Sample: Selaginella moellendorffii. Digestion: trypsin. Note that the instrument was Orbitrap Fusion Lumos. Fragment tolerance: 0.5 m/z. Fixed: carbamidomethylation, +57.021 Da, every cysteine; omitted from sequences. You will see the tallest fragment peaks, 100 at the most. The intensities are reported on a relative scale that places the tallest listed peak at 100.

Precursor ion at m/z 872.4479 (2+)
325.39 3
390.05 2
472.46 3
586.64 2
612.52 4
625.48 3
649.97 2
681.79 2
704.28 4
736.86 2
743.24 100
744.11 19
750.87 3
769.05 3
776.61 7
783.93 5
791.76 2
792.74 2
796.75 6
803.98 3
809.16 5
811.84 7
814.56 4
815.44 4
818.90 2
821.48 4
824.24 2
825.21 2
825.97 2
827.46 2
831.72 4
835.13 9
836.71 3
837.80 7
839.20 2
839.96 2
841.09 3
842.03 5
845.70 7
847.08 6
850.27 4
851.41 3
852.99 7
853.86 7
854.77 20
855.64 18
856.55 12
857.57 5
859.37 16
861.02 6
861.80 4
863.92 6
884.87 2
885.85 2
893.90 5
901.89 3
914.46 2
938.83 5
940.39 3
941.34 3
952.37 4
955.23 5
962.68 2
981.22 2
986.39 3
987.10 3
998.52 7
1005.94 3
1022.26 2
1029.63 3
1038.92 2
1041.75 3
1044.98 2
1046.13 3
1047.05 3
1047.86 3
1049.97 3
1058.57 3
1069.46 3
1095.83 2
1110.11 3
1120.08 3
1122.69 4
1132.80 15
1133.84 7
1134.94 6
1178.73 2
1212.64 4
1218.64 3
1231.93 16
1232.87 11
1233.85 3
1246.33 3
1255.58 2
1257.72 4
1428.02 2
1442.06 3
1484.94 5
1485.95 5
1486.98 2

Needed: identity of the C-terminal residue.
Residue: arginine (R).

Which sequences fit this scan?
* VCPGVVSCADIVALAGR (confidence 99%)

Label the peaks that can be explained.
| m/z | ion |
|---|---|
| 586.64 | y6 |
| 1132.80 | y11 |
| 1231.93 | y12 |
| 743.24 | y15++ |
| 612.52 | b6 |
| 859.37 | b8 |
| 1257.72 | b12 |
| 1133.84 | y11 isotope |
| 1232.87 | y12 isotope |

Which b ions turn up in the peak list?
b6, b8 and b12.